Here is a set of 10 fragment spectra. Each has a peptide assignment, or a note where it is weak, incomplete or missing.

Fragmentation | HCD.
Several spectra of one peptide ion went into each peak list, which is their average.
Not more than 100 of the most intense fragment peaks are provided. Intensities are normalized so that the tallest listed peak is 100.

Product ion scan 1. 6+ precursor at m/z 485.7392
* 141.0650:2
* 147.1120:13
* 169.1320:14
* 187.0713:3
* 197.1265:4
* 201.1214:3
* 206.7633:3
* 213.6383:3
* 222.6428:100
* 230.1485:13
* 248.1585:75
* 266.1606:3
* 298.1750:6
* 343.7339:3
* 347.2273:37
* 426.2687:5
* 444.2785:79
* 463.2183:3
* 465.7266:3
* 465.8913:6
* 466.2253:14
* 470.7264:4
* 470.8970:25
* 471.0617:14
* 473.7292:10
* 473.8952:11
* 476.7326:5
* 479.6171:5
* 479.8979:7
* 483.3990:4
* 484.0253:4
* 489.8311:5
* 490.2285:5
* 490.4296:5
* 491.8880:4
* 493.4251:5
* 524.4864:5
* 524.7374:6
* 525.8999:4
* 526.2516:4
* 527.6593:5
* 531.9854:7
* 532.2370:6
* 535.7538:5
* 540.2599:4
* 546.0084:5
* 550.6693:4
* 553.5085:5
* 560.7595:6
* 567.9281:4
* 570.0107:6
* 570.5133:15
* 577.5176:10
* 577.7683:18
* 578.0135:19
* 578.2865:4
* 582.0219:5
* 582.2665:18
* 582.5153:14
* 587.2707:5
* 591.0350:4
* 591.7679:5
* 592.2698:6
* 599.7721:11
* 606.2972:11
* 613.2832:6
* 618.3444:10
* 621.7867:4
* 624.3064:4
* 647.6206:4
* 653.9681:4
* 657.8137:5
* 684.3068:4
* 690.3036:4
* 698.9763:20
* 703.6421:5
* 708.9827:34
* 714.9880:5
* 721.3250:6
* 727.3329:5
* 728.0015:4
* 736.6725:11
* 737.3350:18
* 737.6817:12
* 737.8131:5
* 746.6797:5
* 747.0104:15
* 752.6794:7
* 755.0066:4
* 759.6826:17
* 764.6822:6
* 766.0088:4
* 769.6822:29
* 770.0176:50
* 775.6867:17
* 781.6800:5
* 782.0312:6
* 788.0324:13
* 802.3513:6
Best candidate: ADYEK[+162.0528]HKVYAC[+57.0215]EVTHQGLSSPVTK
How sure: about even, 55%
Other contenders: ADYEKHK[+162.0528]VYAC[+57.0215]EVTHQGLSSPVTK - less likely, 35%
Explained peaks (first sequence): 147.1120 y1 | 187.0713 b2 | 213.6383 y4-18^2 | 222.6428 y4^2 | 230.1485 y2-18 | 248.1585 y2 | 266.1606 y5^2 | 298.1750 internal-PVT | 347.2273 y3 | 426.2687 y4-18 | 444.2785 y4 | 473.8952 y23^6 | 618.3444 y6 | 764.6822 b18^3

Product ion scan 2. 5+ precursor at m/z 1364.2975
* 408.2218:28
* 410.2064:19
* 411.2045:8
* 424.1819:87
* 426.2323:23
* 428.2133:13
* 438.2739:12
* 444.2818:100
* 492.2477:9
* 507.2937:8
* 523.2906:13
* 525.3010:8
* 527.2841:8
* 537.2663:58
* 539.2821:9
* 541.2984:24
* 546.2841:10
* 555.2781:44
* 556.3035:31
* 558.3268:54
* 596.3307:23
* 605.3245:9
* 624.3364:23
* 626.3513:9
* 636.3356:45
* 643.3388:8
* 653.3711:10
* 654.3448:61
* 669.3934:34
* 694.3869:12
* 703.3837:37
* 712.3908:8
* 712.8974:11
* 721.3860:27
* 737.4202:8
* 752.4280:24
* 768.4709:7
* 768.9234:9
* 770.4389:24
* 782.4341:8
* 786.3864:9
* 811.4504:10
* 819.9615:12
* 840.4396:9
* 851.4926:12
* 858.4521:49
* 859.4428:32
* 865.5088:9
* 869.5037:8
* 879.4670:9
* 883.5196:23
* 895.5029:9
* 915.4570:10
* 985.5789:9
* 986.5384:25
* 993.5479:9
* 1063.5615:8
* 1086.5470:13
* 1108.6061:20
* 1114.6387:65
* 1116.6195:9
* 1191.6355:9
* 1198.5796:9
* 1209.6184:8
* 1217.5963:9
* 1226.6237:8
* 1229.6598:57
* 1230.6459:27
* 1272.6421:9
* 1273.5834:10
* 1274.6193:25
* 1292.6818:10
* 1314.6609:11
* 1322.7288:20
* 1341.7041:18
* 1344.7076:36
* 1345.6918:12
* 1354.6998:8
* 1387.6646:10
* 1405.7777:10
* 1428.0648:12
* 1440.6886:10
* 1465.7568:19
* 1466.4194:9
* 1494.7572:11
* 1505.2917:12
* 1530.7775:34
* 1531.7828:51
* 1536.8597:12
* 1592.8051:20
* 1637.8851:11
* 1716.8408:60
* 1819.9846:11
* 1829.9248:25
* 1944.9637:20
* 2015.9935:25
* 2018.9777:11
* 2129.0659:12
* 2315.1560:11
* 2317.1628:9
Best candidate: ESGPALVKPTQTLTLTC[+57.0215]TFSGFSLSTAGMSVGWIRQPPGKALEWLADIWWDDKKHYNPSLK
How sure: highly likely, 90%
PTMs: carbamidomethylation on C17 | Molecular formula: C312H475N79O89S2 | Calculated monoisotopic mass: 6816.4513 Da
Explained peaks: 424.1819 b5-18 | 428.2133 internal-PTQT | 444.2818 y4 | 527.2841 a6 | 537.2663 b6-18 | 541.2984 y5-17 | 546.2841 b11-17^2 | 555.2781 b6 | 558.3268 y5 | 596.3307 b12-18^2 | 605.3245 b12^2 | 626.3513 a7 | 636.3356 b7-18 | 653.3711 b13-17^2 | 654.3448 b7 | 703.3837 y6-18 | 712.3908 b14^2 | 712.8974 b14^2 13C | 721.3860 y6 | 768.9234 b15^2 | 782.4341 b8 | 840.4396 y7-18 | 858.4521 y7 | 859.4428 y7 13C | 915.4570 y14^2 | 986.5384 y8 | 1086.5470 b21-18^2 | 1108.6061 b11 | 1114.6387 y9 | 1191.6355 b12-18 | 1209.6184 b12 | 1229.6598 y10 | 1230.6459 y10 13C | 1314.6609 y21^2 | 1322.7288 b13 | 1344.7076 y11 | 1345.6918 y11 13C | 1354.6998 b39^3 | 1405.7777 b14-18 | 1530.7775 y12 | 1531.7828 y12 13C | 1536.8597 b15 | 1637.8851 b16 | 1716.8408 y13 | 1829.9248 y14 | 1944.9637 y15 | 2015.9935 y16 | 2129.0659 y17 | 2315.1560 y18

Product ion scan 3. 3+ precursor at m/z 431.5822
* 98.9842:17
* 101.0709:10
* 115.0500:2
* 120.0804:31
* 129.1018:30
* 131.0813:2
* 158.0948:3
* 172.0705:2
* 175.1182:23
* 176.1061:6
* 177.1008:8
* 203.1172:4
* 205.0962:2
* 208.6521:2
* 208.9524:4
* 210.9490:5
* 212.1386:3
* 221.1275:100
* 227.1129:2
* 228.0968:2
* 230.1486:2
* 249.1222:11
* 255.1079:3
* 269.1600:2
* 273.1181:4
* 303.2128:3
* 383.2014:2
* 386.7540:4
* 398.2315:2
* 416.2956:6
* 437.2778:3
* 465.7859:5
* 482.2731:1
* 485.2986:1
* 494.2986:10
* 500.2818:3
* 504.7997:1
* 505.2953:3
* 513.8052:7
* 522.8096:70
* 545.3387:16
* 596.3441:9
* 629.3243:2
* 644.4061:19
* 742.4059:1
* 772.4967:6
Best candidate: TFGGGTKVEIKR
How sure: almost certain, 99%
PTMs: none | Molecular formula: C57H97N17O17 | Calculated monoisotopic mass: 1291.7248 Da
Explained peaks: 115.0500 internal-GG | 120.0804 imm F | 172.0705 internal-GGG | 175.1182 y1 | 177.1008 internal-FG-28 | 205.0962 internal-FG | 208.6521 y3^2 | 212.1386 internal-TK-18 | 221.1275 a2 | 230.1486 internal-TK | 249.1222 b2 | 273.1181 internal-GGGT | 303.2128 y2 | 386.7540 y6^2 | 416.2956 y3 | 437.2778 y7^2 | 465.7859 y8^2 | 485.2986 y9-18^2 | 494.2986 y9^2 | 513.8052 y10-18^2 | 522.8096 y10^2 | 545.3387 y4 | 596.3441 y11^2 | 644.4061 y5 | 772.4967 y6

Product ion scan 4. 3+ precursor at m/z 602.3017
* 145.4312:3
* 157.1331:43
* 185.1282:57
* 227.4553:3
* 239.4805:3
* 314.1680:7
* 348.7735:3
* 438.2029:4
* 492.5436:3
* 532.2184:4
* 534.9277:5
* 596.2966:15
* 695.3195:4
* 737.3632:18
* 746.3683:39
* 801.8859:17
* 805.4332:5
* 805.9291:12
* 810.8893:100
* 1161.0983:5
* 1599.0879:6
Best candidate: ALEWLADIWWDDKK[+15.9949]
How sure: about even, 60%
Explained peaks: 157.1331 a2 | 185.1282 b2 | 314.1680 b3 | 438.2029 y6-18^2 | 596.2966 p-18^3 | 737.3632 y11-18^2 | 746.3683 y11^2 | 801.8859 y12-18^2 | 810.8893 y12^2

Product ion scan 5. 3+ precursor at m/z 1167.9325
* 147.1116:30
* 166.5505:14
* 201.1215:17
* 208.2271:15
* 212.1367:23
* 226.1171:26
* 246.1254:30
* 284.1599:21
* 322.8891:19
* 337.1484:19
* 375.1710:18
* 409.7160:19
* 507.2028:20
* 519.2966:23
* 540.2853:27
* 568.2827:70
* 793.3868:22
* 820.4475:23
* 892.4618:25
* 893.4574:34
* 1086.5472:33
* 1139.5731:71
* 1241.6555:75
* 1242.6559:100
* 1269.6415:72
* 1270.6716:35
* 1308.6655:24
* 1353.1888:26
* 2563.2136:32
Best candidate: GQPREPQVYTLPPSREEM[+15.9949]TKNQVSLTC[+57.0215]LVK
How sure: about even, 50%
Explained peaks: 147.1116 y1 | 375.1710 internal-LTC[+57.0215] | 519.2966 y4 | 540.2853 a5 | 568.2827 b5 | 793.3868 b7 | 820.4475 y7 | 892.4618 b8 | 1139.5731 b10-17 | 1241.6555 a11 | 1242.6559 a11 13C | 1269.6415 b11

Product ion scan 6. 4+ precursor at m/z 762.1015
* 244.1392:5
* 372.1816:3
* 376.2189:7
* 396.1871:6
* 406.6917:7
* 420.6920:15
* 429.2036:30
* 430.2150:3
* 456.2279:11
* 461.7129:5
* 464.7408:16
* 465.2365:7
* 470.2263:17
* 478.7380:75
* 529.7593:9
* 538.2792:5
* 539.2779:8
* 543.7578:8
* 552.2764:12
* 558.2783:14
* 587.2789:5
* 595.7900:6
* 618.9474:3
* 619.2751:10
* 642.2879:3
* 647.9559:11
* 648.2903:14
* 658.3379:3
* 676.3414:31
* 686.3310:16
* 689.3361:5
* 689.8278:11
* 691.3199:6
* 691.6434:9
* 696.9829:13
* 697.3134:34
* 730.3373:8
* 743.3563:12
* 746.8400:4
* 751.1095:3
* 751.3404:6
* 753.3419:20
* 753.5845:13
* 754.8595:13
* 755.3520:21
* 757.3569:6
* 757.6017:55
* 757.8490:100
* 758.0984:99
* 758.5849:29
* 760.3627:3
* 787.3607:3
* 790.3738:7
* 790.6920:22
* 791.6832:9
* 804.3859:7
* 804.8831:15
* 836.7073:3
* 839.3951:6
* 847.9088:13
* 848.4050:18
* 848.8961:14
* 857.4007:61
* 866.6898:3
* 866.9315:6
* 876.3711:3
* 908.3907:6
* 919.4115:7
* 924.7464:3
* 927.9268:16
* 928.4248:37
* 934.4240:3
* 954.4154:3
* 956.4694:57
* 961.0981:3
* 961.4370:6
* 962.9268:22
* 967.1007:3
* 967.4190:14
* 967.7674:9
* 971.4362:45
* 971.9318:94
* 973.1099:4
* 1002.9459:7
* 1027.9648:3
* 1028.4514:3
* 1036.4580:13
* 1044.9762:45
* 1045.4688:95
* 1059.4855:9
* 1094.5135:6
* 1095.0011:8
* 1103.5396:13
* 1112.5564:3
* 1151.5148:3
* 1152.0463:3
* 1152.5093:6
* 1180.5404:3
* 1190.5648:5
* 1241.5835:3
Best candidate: SRWQQGNVFSC[+57.0215]SVMHEALHN[+0.9840]HYTQK
How sure: almost certain, 99%
PTMs: carbamidomethylation on C11 and deamidation on N20 | Molecular formula: C131H193N41O40S2 | Calculated monoisotopic mass: 3044.3770 Da
Explained peaks: 244.1392 b2 | 372.1816 b6^2 | 376.2189 y3 | 396.1871 y6^2 | 420.6920 b7-17^2 | 429.2036 b7^2 | 430.2150 b3 | 470.2263 b8-17^2 | 478.7380 b8^2 | 539.2779 y4 | 543.7578 b9-17^2 | 552.2764 b9^2 | 558.2783 b4 | 587.2789 b10-17^2 | 595.7900 b10^2 | 619.2751 y15^3 | 648.2903 y16^3 | 658.3379 y5-18 | 676.3414 y5 | 686.3310 b5 | 689.8278 y11^2 | 697.3134 y17^3 | 730.3373 y18^3 | 743.3563 b6 | 746.8400 y12-17^2 | 755.3520 y12^2 | 757.6017 p-18^4 | 757.8490 p-17^4 | 758.0984 p-17^4 13C | 787.3607 y20^3 | 790.6920 b20^3 | 804.8831 y13^2 | 839.3951 b7-18 | 848.4050 y14^2 | 848.8961 y14^2 13C | 857.4007 b7 | 919.4115 y15-18^2 | 928.4248 y7 | 956.4694 b8 | 962.9268 y16-18^2 | 967.1007 b24^3 | 967.4190 b16^2 | 971.9318 y16^2 | 1002.9459 b17^2 | 1036.4580 y17-18^2 | 1045.4688 y17^2 | 1059.4855 b18^2 | 1095.0011 y18^2 | 1103.5396 b9 | 1112.5564 y9 | 1180.5404 y20^2 | 1190.5648 b10 | 1241.5835 y10

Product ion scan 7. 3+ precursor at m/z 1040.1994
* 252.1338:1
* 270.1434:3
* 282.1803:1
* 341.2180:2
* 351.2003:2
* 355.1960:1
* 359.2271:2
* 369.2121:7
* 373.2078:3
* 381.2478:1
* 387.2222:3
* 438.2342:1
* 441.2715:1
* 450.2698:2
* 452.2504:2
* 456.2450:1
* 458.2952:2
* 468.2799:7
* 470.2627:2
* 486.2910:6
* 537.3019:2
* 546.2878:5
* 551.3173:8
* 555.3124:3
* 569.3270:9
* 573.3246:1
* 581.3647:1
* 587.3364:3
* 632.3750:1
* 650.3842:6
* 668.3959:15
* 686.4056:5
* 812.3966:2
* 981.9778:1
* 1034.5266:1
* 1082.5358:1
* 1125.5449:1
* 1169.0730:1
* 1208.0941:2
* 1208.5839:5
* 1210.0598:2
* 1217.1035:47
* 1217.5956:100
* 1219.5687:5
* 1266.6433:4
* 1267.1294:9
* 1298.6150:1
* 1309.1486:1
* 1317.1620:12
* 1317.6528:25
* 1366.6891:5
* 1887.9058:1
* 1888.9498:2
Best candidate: LSSVVTVPSSSLGTQTYIC[+57.0215]NVNHKPSNTK
How sure: about even, 60%
Explained peaks: 270.1434 b3-18 | 359.2271 a4 | 369.2121 b4-18 | 373.2078 internal-SSVV | 387.2222 b4 | 458.2952 a5 | 468.2799 b5-18 | 486.2910 b5 | 546.2878 y5 | 569.3270 b6-18 | 587.3364 b6 | 668.3959 b7-18 | 686.4056 b7 | 1034.5266 p-17^3 | 1208.0941 y22-18^2 | 1208.5839 y22-17^2 | 1217.1035 y22^2 | 1217.5956 y22^2 13C | 1266.6433 y23^2 | 1267.1294 y23^2 13C | 1298.6150 y11 | 1317.1620 y24^2 | 1317.6528 y24^2 13C | 1366.6891 y25^2 | 1887.9058 y16-17

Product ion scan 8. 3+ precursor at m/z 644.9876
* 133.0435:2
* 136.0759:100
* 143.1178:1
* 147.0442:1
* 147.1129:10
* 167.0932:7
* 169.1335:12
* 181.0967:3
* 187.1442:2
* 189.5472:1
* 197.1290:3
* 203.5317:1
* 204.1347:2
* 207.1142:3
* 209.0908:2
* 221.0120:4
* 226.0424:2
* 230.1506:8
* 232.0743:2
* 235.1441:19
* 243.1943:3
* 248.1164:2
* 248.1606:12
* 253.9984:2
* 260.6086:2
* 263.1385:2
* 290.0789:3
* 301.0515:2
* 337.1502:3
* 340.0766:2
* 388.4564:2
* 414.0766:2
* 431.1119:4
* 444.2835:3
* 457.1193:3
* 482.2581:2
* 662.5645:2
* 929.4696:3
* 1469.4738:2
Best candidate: V[+57.0215]YAC[+57.0215]EVTHQGLSSPVTK
How sure: about even, 60%
Explained peaks: 133.0435 imm C(cam) | 136.0759 imm Y | 147.1129 y1 | 169.1335 internal-PV-28 | 197.1290 internal-PV | 230.1506 y2-18 | 232.0743 internal-AC[+57.0215] | 248.1606 y2 | 290.0789 internal-C[+57.0215]E | 444.2835 y4

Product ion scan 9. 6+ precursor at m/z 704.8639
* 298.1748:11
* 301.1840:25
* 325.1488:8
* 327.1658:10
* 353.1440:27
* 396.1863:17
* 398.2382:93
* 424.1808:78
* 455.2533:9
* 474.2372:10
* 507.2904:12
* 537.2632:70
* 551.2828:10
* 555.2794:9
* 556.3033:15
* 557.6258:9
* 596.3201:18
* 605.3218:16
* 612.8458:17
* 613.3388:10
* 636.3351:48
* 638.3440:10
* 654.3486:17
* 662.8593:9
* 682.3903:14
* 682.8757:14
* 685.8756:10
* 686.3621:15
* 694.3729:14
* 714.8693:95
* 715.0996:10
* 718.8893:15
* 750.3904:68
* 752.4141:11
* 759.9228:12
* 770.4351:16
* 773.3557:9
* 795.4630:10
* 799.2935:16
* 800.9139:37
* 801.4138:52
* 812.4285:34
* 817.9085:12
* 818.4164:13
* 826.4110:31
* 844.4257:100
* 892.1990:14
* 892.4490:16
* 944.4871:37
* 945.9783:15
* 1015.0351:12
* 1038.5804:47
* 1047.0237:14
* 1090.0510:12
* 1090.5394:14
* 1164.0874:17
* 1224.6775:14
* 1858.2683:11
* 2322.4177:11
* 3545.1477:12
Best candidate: ESGPALVKPTQTLTLTC[+57.0215]TFSGFSLSTAGM[+15.9949]SVGWIRQPPGK
How sure: highly likely, 90%
PTMs: carbamidomethylation on C17 and oxidation on M29 | Molecular formula: C187H299N49O58S2 | Calculated monoisotopic mass: 4223.1395 Da
Explained peaks: 301.1840 y3 | 327.1658 internal-PTQ | 353.1440 b4-18 | 398.2382 y4 | 424.1808 b5-18 | 455.2533 internal-KPTQ | 537.2632 b6-18 | 555.2794 b6 | 596.3201 b12-18^2 | 605.3218 b12^2 | 612.8458 y11^2 | 613.3388 y11^2 13C | 636.3351 b7-18 | 654.3486 b7 | 682.3903 y6 | 682.8757 y13-64^2 | 686.3621 y12^2 | 714.8693 y13^2 | 750.3904 y14^2 | 759.9228 b15-18^2 | 800.9139 y15^2 | 801.4138 y15^2 13C | 812.4285 y16-64^2 | 844.4257 y16^2 | 892.4490 y17-17^2 | 944.4871 y18^2 | 1015.0351 b19-17^2 | 1038.5804 y9 | 1090.0510 y21^2 | 1090.5394 y21^2 13C | 1224.6775 y11

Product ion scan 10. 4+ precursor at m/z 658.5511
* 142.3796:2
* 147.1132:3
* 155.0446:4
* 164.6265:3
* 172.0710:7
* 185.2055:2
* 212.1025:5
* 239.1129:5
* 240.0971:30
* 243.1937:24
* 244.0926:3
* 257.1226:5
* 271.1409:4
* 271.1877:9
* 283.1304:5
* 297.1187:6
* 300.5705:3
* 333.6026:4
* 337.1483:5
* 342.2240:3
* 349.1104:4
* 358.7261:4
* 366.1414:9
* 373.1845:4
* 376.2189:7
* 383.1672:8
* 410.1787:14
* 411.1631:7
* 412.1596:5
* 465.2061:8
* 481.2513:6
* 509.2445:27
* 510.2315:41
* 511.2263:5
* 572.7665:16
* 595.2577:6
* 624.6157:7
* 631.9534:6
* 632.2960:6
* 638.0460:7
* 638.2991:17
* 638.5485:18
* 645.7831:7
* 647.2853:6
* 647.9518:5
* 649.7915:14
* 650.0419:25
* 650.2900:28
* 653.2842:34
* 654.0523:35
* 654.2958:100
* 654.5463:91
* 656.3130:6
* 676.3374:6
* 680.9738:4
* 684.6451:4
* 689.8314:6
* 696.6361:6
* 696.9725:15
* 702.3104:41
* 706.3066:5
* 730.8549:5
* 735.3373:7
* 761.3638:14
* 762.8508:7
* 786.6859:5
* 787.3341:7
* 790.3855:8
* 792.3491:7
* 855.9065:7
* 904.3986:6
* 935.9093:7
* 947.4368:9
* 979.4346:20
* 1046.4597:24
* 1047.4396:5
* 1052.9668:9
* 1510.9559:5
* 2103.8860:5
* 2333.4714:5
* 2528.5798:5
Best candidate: QQGNVFSC[+57.0215]SVM[+15.9949]HEALHNHYTQK
How sure: more likely than not, 70%
Other contenders: QQGNVFSC[+57.0215]SVMH[+15.9949]EALHNHYTQK - less likely, 15%; QQGNVFSC[+57.0215]SVMHEALH[+15.9949]NHYTQK - less likely, 15%
Explained peaks (first sequence): 147.1132 y1 | 172.0710 internal-GN | 239.1129 b2-18 | 240.0971 b2-17 | 257.1226 b2 | 271.1409 internal-GNV | 297.1187 b3-17 | 376.2189 y3 | 410.1787 b4-18 | 411.1631 b4-17 | 509.2445 b5-18 | 510.2315 b5-17 | 511.2263 b5-17 13C | 653.2842 y16^3 | 654.0523 p-18^4 | 654.2958 p-17^4 | 654.5463 p-17^4 13C | 656.3130 b6-18 | 676.3374 y5 | 702.3104 y17^3 | 730.8549 y12-64^2 | 735.3373 y18^3 | 761.3638 b7 | 762.8508 y12^2 | 787.3341 b14-18^2 | 790.3855 y6 | 792.3491 y20^3 | 855.9065 y14^2 | 935.9093 y15^2 | 947.4368 y16-64^2 | 979.4346 y16^2 | 1052.9668 y17^2